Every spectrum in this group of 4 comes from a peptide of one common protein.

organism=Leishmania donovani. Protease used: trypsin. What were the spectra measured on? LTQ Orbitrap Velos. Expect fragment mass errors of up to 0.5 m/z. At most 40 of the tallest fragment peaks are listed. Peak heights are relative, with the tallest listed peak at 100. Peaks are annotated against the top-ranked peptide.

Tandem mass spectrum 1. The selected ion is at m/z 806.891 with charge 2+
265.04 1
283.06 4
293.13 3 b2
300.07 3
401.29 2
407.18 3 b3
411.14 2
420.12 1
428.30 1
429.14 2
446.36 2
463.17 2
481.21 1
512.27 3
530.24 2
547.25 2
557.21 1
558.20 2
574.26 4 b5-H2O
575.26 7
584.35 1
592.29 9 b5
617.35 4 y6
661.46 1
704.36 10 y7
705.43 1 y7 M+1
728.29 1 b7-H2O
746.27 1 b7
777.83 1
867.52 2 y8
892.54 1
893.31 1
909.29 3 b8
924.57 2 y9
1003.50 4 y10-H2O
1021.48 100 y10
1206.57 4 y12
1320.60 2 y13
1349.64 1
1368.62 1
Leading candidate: YENGQPGYSGNTVVK
ID confidence: 99%
Alternatives: none in contention

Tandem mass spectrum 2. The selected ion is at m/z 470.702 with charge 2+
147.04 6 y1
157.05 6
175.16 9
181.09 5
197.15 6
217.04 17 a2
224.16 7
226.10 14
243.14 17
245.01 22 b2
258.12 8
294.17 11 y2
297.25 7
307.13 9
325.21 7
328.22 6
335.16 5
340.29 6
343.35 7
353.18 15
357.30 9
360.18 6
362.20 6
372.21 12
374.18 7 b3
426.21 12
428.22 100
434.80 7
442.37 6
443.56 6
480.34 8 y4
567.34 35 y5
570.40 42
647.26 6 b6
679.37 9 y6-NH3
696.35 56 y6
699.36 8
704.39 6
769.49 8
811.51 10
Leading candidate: DEESGEFK
ID confidence: 99%
Alternatives: none in contention

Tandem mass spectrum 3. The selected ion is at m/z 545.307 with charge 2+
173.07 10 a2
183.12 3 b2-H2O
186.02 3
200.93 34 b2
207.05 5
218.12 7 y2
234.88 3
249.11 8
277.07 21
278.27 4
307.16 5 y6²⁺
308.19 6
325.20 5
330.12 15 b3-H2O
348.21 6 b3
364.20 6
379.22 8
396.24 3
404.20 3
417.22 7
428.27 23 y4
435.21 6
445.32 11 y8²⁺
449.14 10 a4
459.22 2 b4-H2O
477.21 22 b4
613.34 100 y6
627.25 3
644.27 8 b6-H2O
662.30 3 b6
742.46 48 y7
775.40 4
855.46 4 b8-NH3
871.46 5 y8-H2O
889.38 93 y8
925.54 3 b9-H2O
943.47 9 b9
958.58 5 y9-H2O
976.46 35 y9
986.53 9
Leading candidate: ISFEANPIAK
ID confidence: 99%
Alternatives: none in contention

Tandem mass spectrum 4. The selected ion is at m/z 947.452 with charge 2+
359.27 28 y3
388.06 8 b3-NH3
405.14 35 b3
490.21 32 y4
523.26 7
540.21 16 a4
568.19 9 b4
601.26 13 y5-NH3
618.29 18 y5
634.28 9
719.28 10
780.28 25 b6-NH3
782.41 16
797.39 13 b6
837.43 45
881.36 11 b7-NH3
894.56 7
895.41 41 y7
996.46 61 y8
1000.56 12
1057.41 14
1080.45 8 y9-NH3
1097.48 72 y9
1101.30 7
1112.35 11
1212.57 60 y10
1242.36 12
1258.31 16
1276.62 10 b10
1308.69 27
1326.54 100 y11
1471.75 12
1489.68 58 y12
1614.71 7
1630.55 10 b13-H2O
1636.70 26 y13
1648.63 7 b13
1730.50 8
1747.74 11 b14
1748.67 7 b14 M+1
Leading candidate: WAFYNDTTNYQMLVK
ID confidence: 99%
Alternatives: none in contention

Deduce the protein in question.
Calpain-like cysteine peptidase, putative (CGC20_38485, E9BBX4).

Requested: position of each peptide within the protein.
YENGQPGYSGNTVVK (6-20), WAFYNDTTNYQMLVK (41-55), DEESGEFK (75-82), ISFEANPIAK (105-114).

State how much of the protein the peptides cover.
The sequence coverage is 48 of 115 residues, equal to 42%.